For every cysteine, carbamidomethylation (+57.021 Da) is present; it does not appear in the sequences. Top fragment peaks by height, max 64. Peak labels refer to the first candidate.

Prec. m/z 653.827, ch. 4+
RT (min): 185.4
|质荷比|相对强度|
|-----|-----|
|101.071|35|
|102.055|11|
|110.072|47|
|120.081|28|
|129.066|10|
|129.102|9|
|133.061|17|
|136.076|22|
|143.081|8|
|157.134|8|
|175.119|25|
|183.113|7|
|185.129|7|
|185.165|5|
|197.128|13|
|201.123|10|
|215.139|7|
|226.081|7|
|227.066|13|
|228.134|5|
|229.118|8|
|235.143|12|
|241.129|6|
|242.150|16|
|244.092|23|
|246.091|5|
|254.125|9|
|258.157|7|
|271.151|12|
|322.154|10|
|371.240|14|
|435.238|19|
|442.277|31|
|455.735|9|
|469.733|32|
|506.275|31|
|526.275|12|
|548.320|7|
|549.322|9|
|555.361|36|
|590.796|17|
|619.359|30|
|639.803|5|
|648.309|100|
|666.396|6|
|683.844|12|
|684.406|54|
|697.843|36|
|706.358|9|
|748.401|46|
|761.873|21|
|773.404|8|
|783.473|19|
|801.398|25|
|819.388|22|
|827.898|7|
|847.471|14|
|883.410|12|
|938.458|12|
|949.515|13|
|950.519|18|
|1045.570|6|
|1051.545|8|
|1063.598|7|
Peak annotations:
101.071: Imm-Q
102.055: Imm-E
110.072: Imm-H
120.081: Imm-F
129.066: internal AG
157.134: internal LA-CO
175.119: y1
185.129: internal LA
201.123: internal VE-CO
228.134: internal VQ
229.118: internal VE
244.092: internal QD
254.125: b2-NH3
258.157: y2-CH4SO
271.151: b2
322.154: y2
371.240: y3-CH4SO
435.238: y3
442.277: y4-CH4SO
469.733: b9++
506.275: y4
526.275: b10++
555.361: y5-CH4SO
590.796: b11++
619.359: y5
648.309: b12++
684.406: y6-CH4SO
697.843: b13++
748.401: y6
761.873: b14++
773.404: a8
783.473: y7-CH4SO
801.398: b8
819.388: b15++
847.471: y7
883.410: b16++
938.458: b9
1051.545: b10
Best hit: NRPAGGTFHIEDVQDQVELALM(ox)R
Confidence: near certain, 99%
Also possible: none found
Modified residues: oxidation on M22
Formula: C111H178N34O37S
Calculated mass: 2611.2813 Da
Organism: Bordetella bronchiseptica
Precursor neutral mass: 2611.279 Da
Order not fixed by the main ion series: N1-R2, P3-F8

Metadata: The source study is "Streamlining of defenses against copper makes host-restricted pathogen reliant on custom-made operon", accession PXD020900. This one is from Bordetella bronchiseptica. Recorded for this sample: material: cells; medium: Stainer-Scholte medium. The peptides come from proteins digested with trypsin. The mass spectrometer was Q Exactive.